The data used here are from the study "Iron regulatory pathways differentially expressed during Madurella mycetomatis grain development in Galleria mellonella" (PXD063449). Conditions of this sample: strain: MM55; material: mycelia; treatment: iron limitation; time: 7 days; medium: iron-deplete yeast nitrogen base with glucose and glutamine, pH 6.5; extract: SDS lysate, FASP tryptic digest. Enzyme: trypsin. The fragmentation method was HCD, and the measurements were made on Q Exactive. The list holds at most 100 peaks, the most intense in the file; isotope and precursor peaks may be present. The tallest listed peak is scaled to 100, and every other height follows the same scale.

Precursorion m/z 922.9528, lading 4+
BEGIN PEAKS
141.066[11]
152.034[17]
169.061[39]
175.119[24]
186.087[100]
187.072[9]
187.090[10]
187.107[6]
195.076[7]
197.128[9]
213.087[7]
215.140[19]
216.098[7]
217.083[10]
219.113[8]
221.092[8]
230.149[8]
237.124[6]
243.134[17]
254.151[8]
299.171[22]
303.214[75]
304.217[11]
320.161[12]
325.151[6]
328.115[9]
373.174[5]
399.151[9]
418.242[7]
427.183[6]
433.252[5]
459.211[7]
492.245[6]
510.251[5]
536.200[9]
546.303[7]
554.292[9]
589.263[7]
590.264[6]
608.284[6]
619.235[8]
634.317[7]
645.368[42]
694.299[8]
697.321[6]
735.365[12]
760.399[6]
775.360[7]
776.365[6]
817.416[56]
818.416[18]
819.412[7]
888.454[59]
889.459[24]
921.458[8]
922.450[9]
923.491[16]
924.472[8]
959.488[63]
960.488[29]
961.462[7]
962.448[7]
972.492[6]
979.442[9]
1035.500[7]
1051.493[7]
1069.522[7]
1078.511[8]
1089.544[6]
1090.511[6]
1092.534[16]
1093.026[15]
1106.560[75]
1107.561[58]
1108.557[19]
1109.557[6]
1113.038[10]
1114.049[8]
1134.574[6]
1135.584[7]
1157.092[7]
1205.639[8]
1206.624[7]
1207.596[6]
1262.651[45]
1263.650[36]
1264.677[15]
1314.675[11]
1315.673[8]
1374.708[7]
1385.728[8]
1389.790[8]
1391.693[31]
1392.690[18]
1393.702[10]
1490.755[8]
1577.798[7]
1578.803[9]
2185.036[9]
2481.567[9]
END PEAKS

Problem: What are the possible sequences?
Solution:
  GQLETDAEGYVLTKPGSTYTSVEGVFAAGDVQDKR (near certain)

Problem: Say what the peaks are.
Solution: 169.061 b2-NH3, 175.119 y1, 186.087 b2, 187.072 internal DA, 187.090 b2 isotope, 187.107 internal SV, 197.128 internal LT-H2O, 215.140 internal LT, 217.083 internal TD, 219.113 internal FA, 221.092 internal GY, 230.149 internal TK, 243.134 internal LE, 299.171 b3, 303.214 y2, 304.217 y2 isotope, 320.161 internal GYV, 373.174 internal SVEG, 418.242 y3, 459.211 internal LETD, 546.303 y4, 645.368 y5, 697.321 b7-H2O, 760.399 y6, 817.416 y7, 818.416 y7 isotope, 819.412 y7 2nd isotope, 888.454 y8, 889.459 y8 isotope, 959.488 y9, 960.488 y9 isotope, 1035.500 y20-NH3++, 1092.534 y21++, 1093.026 y21++ isotope, 1106.560 y10, 1107.561 y10 isotope, 1108.557 y10 2nd isotope, 1109.557 y10 3rd isotope, 1205.639 y11, 1262.651 y12, 1263.650 y12 isotope, 1391.693 y13, 1392.690 y13 isotope, 1393.702 y13 2nd isotope, 1490.755 y14, 1577.798 y15, 1578.803 y15 isotope

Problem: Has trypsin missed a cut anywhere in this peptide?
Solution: No cut occurred after K34, so the count is 1.

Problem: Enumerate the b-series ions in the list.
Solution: b2 and b3.

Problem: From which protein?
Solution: thioredoxin-disulfide reductase (NADPH) (MMYC01_205012, A0A175W129), residues 630 to 664.

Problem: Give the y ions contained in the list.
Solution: y1, y2, y3, y4, y5, y6, y7, y8, y9, y10, y11, y12, y13, y14, y15 and y21.